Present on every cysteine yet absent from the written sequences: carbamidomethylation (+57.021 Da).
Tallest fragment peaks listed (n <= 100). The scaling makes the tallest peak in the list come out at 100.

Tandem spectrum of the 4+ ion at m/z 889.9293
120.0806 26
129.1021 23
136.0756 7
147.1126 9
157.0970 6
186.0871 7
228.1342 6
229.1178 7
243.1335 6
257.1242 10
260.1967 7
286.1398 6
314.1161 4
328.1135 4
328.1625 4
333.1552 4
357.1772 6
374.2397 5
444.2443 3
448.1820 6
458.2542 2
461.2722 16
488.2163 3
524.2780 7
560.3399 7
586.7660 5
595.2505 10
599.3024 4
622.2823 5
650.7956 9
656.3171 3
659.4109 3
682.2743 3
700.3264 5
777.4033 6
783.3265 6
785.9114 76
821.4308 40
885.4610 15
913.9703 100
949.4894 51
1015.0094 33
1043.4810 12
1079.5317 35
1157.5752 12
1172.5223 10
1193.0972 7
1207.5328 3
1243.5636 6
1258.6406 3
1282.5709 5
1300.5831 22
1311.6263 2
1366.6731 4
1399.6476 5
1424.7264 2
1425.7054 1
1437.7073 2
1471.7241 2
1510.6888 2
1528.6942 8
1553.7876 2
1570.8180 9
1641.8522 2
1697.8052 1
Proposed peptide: FGQDFSTFLEAGVEMAGQAPSQEDRAQVVSNLK
Probability: 99%
Mods: none; Chemical formula: C154H238N42O53S; Calculated monoisotopic mass: 3555.6940 Da; Intensity explained: 90%; Cleavages seen: 21 of 32; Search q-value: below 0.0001; From protein: Talin-1 (TLN1, Q9Y490); Residues: 1274-1306; Residues the ladder does not order: F1-Q3, S6-T7, F8-L9, P20-Q27
What each peak is: {"147.1126": "y1", "260.1967": "y2", "374.2397": "y3", "461.2722": "y4", "560.3399": "y5", "659.4109": "y6", "1570.8180": "y14", "785.9114": "y14^2", "524.2780": "y14^3", "1641.8522": "y15", "821.4308": "y15^2", "885.4610": "y16^2", "913.9703": "y17^2", "949.4894": "y18^2", "1015.0094": "y19^2", "1079.5317": "y20^2", "1157.5752": "y22^2", "1193.0972": "y23^2", "333.1552": "b3", "448.1820": "b4", "595.2505": "b5", "783.3265": "b7", "1043.4810": "b9", "1172.5223": "b10", "1243.5636": "b11", "1300.5831": "b12", "1399.6476": "b13", "1528.6942": "b14", "129.1021": "y1-18", "444.2443": "y4-17", "1553.7876": "y14-17", "777.4033": "y14-17^2", "1282.5709": "b12-18", "1510.6888": "b14-18", "157.0970": "internal GV", "186.0871": "internal GQ", "228.1342": "internal QV", "229.1178": "internal VE", "243.1335": "internal LE", "257.1242": "internal AGQ", "286.1398": "internal GVE", "328.1625": "internal AGQA", "357.1772": "internal EAGV", "120.0806": "imm F"}

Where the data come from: The origin of the sample is Homo sapiens. TurboID streptavidin pull-down gel bands; reduction, alkylation, in-gel trypsin digestion. The peptides come from proteins digested with trypsin. Dissociation method: HCD.